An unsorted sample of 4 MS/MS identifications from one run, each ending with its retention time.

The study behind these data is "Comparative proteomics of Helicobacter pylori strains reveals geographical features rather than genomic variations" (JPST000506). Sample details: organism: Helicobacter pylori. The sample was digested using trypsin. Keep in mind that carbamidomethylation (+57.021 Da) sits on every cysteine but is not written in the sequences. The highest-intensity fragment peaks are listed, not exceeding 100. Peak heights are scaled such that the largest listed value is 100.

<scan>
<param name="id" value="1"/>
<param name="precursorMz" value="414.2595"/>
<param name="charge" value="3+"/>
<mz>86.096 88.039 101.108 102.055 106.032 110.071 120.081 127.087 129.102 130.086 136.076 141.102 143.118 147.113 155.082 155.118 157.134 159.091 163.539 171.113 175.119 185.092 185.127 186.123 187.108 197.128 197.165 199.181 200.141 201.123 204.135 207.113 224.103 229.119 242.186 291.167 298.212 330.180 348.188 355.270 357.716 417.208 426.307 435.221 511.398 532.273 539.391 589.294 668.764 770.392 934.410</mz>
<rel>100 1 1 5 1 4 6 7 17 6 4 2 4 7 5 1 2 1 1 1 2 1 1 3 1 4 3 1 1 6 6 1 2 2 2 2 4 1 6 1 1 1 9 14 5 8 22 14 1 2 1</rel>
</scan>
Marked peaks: 86.096 [immonium L/I], 101.108 [a1], 127.087 [GP-CO internal], 129.102 [y1-H2O], 130.086 [y1-NH3], 143.118 [LG-CO internal], 147.113 [y1], 155.082 [GP internal], 157.134 [IA-CO internal], 171.113 [LG internal], 185.092 [PS internal], 185.127 [IA internal], 186.123 [y2-H2O], 187.108 [y2-NH3], 204.135 [y2], 242.186 [b2], 291.167 [y3], 298.212 [LIA internal], 330.180 [y4-H2O], 348.188 [y4], 355.270 [b3], 417.208 [y5-H2O], 426.307 [b4], 435.221 [y5], 511.398 [a5], 532.273 [y6], 539.391 [b5], 589.294 [y7]
What it could be: {"KLIALLGPSGSGK": 0.99}
Elution time: 4.3 minutes

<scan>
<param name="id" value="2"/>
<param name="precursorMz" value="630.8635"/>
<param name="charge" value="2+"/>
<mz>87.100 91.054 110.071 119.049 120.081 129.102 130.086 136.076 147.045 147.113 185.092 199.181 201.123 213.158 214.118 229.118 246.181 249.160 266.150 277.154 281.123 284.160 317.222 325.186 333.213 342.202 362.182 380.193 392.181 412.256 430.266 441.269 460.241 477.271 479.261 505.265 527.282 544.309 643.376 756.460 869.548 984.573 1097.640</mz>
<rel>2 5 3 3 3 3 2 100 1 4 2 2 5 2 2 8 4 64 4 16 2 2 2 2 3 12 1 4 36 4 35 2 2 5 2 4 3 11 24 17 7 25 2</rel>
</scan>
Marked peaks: 129.102 [y1-H2O], 130.086 [y1-NH3], 136.076 [immonium Y], 147.113 [y1], 185.092 [PS internal], 201.123 [LD-CO internal], 213.158 [IV internal], 214.118 [VN internal], 229.118 [LD internal], 246.181 [y2], 249.160 [a2], 266.150 [PSV-H2O internal], 277.154 [b2], 284.160 [PSV internal], 333.213 [y3], 342.202 [LDL internal], 392.181 [b3], 412.256 [y4-H2O], 430.266 [y4], 441.269 [DLIV internal], 477.271 [a4], 505.265 [b4], 527.282 [y5-NH3], 544.309 [y5], 643.376 [y6], 756.460 [y7], 869.548 [y8], 984.573 [y9]
What it could be: {"YLDLIVNPSVK": 0.99}
Elution time: 92.2 minutes

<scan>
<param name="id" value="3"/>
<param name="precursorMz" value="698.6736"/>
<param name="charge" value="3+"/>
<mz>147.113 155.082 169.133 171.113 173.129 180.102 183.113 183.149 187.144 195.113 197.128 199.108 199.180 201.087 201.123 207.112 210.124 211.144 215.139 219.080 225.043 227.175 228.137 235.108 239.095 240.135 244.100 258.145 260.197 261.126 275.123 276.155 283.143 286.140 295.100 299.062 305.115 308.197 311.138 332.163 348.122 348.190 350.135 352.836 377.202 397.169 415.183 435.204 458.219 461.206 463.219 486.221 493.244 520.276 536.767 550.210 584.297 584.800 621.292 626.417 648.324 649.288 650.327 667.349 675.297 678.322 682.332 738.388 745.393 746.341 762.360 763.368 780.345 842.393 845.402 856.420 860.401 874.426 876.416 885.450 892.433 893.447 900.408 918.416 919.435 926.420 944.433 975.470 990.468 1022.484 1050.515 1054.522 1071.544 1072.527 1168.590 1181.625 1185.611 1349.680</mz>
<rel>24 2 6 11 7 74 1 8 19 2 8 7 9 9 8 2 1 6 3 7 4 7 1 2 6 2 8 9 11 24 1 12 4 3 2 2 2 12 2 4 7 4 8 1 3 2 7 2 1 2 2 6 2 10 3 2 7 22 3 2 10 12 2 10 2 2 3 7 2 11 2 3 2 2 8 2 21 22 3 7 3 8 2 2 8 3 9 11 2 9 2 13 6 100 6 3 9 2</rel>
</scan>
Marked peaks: 147.113 [y1], 171.113 [PT-CO internal], 180.102 [y3-H2O^2+], 183.149 [IP-CO internal], 197.128 [b2-CH4SO], 199.108 [PT internal], 201.087 [AE internal], 207.112 [AY-CO internal], 211.144 [IP internal], 219.080 [M[Oxidation]A internal], 235.108 [AY internal], 258.145 [y2-H2O], 261.126 [b2], 276.155 [y2], 286.140 [VDA internal], 332.163 [b3], 348.122 [M[Oxidation]AE internal], 348.190 [AYI internal], 350.135 [DAY internal], 377.202 [y3], 415.183 [AEVD internal], 461.206 [b4], 463.219 [DAYI internal], 536.767 [y9^2+], 584.297 [y10-H2O^2+], 584.800 [y10-NH3^2+], 648.324 [y5], 675.297 [b6], 746.341 [b7], 845.402 [b8-CH4SO], 856.420 [y7-H2O], 874.426 [y7], 975.470 [y8], 1022.484 [b9], 1054.522 [y9-H2O], 1072.527 [y9], 1168.590 [y10-NH3], 1185.611 [y10]
What it could be: {"LM[Oxidation]AEVDAYIPTPERDTEK": 0.99}
Elution time: 52.2 minutes

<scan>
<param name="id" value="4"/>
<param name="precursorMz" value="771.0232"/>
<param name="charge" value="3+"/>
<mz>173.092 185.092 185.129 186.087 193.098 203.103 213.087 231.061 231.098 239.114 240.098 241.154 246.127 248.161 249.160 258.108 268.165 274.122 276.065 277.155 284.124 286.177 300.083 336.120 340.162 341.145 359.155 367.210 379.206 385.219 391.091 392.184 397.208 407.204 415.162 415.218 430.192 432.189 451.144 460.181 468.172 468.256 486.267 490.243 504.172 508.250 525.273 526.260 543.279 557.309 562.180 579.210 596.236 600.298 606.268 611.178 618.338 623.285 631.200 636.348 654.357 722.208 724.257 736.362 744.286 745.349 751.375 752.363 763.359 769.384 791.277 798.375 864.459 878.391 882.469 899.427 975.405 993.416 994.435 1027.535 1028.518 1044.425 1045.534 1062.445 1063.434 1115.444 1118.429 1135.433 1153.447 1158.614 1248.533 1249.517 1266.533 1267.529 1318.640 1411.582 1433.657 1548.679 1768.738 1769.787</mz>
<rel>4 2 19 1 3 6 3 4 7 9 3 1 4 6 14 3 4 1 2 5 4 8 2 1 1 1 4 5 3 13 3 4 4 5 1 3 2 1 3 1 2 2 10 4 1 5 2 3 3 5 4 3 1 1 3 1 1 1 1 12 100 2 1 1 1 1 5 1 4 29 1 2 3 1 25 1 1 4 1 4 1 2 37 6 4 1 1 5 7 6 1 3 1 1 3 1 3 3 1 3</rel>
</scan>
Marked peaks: 173.092 [AT internal], 185.092 [DP-CO internal], 185.129 [b2], 186.087 [QG internal], 203.103 [TE-CO internal], 213.087 [DP internal], 231.061 [DD internal], 231.098 [TE internal], 239.114 [TH internal], 240.098 [EQ-H2O internal], 246.127 [CI-CO internal], 248.161 [y2], 249.160 [IY-CO internal], 258.108 [EQ internal], 268.165 [b3-H2O], 274.122 [CI internal], 276.065 [DC internal], 277.155 [IY internal], 284.124 [DPA internal], 286.177 [b3], 336.120 [GYD internal], 340.162 [THT internal], 341.145 [TEQ-H2O internal], 359.155 [TEQ internal], 367.210 [y3-H2O], 385.219 [y3], 391.091 [DDC internal], 392.184 [YLD internal], 397.208 [b4-H2O], 407.204 [PATH internal], 415.218 [b4], 430.192 [ATEQ internal], 451.144 [GYDD internal], 468.256 [y4-H2O], 486.267 [y4], 504.172 [DDCI internal], 508.250 [PATHT internal], 525.273 [b5-H2O], 543.279 [b5], 557.309 [y5], 600.298 [b6], 636.348 [y6-H2O], 654.357 [y6], 745.349 [b7-H2O], 751.375 [y7-H2O], 752.363 [y7-NH3], 763.359 [b7], 769.384 [y7], 864.459 [y8-H2O], 878.391 [b8], 882.469 [y8], 975.405 [b9-H2O], 993.416 [b9], 1045.534 [y9], 1135.433 [b10-H2O], 1153.447 [b10], 1158.614 [y10], 1248.533 [b11-H2O], 1266.533 [b11], 1267.529 [b11 M+1], 1318.640 [y11], 1411.582 [b12-H2O]
What it could be: {"IATEQGYDDCIYLDPATHTK": 0.99}
Elution time: 44.2 minutes